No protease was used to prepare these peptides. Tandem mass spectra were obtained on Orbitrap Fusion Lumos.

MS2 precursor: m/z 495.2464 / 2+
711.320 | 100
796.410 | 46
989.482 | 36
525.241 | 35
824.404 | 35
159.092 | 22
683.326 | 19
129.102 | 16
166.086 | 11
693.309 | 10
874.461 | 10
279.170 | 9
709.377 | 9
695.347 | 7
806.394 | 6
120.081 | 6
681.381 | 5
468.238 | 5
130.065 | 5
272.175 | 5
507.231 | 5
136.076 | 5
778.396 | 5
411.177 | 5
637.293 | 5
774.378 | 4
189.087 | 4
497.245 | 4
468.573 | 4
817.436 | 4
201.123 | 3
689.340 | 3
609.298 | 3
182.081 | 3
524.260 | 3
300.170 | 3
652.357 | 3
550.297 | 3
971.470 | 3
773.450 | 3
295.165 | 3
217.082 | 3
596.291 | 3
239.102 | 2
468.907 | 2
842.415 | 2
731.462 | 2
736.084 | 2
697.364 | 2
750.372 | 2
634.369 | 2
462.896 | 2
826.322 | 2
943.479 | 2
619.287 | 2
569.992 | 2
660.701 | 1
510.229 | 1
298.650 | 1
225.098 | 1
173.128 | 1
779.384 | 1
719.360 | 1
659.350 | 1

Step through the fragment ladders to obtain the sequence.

Precursor m/z 495.2464 at 2+ works out to 988.478 Da neutral mass.

With water plus a proton (19.018) as the starting point, the y ladder from the C-terminus reads:
y1 166.086: +147.068 = F
y2 279.170: +113.084 = L/I
y 689.340: +410.170 = unidentified residues
y 817.436: +128.096 = K
y 874.461: +57.025 = G
From the last y ion to the intact peptide (MH+): 115.02 = D

b ladder as read from the N-terminus, with a proton (1.007) as the base:
b 525.241: +524.234 = unidentified residues
b 711.320: +186.079 = W
b 824.404: +113.084 = L/I
Mass difference, last b ion to MH+ minus H2O: 147.07 = F

Between the cleavages of b 525.241 and y 689.340, by the precursor mass: 224.09 = perhaps H + S (order unknown)

Sequence with mass gaps: DGK[gap 224.09]WLF. Mass does not tell L from I, so L stands for either.

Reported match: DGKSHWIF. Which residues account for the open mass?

Gap 224.09 -> SH (224.091)
Its calculated mass is 988.477 Da, and the precursor gives 988.478.

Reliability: high, 99%
Ion assignments: 166.09 y(1), 279.17 y(2), 689.34 y(5), 817.44 y(6), 874.46 y(7), 525.24 b(5), 711.32 b(6), 824.40 b(7), 507.23 b(5)-H2O, 693.31 b(6)-H2O, 806.39 b(7)-H2O, 497.25 a(5), 683.33 a(6), 796.41 a(7), 989.48 parent, 225.10 int. SH, 272.18 int. WI-CO, 300.17 int. WI, 411.18 int. SHW, 524.26 int. SHWI, 120.08 immonium F, 159.09 immonium W